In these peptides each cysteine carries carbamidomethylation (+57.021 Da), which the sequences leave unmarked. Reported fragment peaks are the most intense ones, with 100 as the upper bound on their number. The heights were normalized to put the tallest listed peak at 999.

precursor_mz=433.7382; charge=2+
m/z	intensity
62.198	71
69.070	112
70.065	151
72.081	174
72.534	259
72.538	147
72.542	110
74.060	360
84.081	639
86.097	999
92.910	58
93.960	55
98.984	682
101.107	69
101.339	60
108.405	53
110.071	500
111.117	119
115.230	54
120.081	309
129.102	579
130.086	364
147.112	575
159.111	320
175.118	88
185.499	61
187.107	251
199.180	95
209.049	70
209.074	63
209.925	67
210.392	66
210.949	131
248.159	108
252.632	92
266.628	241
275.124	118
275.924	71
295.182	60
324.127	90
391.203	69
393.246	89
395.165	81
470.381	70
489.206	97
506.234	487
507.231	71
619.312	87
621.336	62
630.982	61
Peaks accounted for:
147.112	y1 +K
248.159	y2 +T
391.203	b3 +RAY
506.234	b4 +D
619.312	b5 +L
129.102	y1-18
130.086	y1-17
621.336	y5-18
489.206	b4-17
74.060	immonium T
84.081	immonium K-17
86.097	immonium L/I
101.107	immonium K
Best hit: RAYDLTK (very likely)
PTMs: none
Precursor mass error: -4.5 ppm
Cleavages seen: 4 of 6

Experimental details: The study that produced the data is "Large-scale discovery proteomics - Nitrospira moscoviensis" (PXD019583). Species: Nitrospira moscoviensis. Sample conditions: run type: fraction series; strain: M-1; genome: NZ_CP011801.1; material: cells; medium: NOB mineral salts medium with nitrite; setting: membrane bioreactor, steady state; extract: soluble protein fraction, high pH reversed-phase fractionated; fraction: high pH fraction 4. Cleaved with trypsin. Acquisition instrument: Q Exactive.